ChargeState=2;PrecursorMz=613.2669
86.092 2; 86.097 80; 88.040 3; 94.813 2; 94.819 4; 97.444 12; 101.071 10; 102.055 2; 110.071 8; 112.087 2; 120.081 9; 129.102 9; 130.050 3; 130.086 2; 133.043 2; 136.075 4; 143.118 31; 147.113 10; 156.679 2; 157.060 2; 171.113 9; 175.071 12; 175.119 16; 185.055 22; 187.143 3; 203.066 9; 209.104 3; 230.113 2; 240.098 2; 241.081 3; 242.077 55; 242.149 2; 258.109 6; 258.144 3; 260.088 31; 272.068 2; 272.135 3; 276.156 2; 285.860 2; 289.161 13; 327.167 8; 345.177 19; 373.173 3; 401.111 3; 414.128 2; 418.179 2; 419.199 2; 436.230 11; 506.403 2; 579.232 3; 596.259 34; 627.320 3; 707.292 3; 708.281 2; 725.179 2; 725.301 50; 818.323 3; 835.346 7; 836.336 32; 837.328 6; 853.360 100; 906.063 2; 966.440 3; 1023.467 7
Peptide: DSGIQEC(cam)FNR
Certainty: confident
Calculated mass: 1224.5193 Da
Error: -0.1 ppm
Matched intensity: 85%
Bonds covered: 8 of 9
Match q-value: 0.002
Cleavage: one end was not made by the enzyme
Residues the ladder does not order: D1-S2
Peaks accounted for: imm L/I (86.097); a1 (88.040); imm Q (101.071); imm E (102.055); imm R-NH3 (112.087); imm F (120.081); imm C(cam) (133.043); int. GI-CO (143.118); int. GI (171.113); a2 (175.071); y1 (175.119); b2-H2O (185.055); b2 (203.066); int. QE-CO (230.113); int. QE-H2O (240.098); b3-H2O (242.077); int. IQ (242.149); int. QE (258.109); int. SGI (258.144); b3 (260.088); y2-NH3 (272.135); y2 (289.161); a4 (345.177); b4 (373.173); y6-H2O 2+ (418.179); y3-NH3 (419.199); y3 (436.230); y4-NH3 (579.232); y4 (596.259); y5-H2O (707.292); y5-NH3 (708.281); y5 (725.301); y6-H2O (835.346); y6-NH3 (836.336); y6 (853.360); y7 (966.440); y8 (1023.467)

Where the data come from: Organism(s): Mus musculus. The study asks whether activated Gαo directly binds effector proteins in the brain. Gαo complexes were immunopurified from mouse brain lysates pretreated with GDP or GTPγS, with control IgG immunoprecipitations as negative controls, in triplicate, and analysed by LC-MS/MS to find proteins enriched with active Gαo. The sample: material: whole brain lysate immunoprecipitate; treatment: anti-Gαo IP, GTPγS; dose: 100 µM nucleotide; extract: gel plug in-gel tryptic digest. Cleavage enzyme: trypsin. Fragmentation: HCD; instrument: Q Exactive Plus.